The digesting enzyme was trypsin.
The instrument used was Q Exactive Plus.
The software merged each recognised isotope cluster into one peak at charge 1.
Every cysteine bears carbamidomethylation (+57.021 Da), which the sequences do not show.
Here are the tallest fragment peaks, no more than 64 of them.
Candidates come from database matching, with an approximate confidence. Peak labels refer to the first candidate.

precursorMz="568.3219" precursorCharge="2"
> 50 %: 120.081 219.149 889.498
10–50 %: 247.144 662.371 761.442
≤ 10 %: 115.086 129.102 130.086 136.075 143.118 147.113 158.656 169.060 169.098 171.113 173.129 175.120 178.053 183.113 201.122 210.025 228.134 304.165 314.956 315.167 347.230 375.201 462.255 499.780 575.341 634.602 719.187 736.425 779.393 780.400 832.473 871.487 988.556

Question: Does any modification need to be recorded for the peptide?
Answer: Nope.

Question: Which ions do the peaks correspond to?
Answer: y9 889.498, a2 219.149, imm(F) 120.081, y6 662.371, b2 247.144, y7 761.442, b3 304.165, y10 988.556, y1-H2O 129.102, internal-VGA 228.134, y8 832.473, y4 462.255, y5 575.341, y1 147.113, b4 375.201, internal-SI-CO 173.129, y3 347.230, internal-SI-H2O 183.113, internal-GAVS 315.167, internal-AV-CO 143.118, y9-H2O 871.487, internal-SI 201.122, internal-AV 171.113, y1-NH3 130.086

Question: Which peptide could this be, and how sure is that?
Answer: FVGAVSIDSLK (confidence 99%)

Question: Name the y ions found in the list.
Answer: y1, y3, y4, y5, y6, y7, y8, y9 and y10.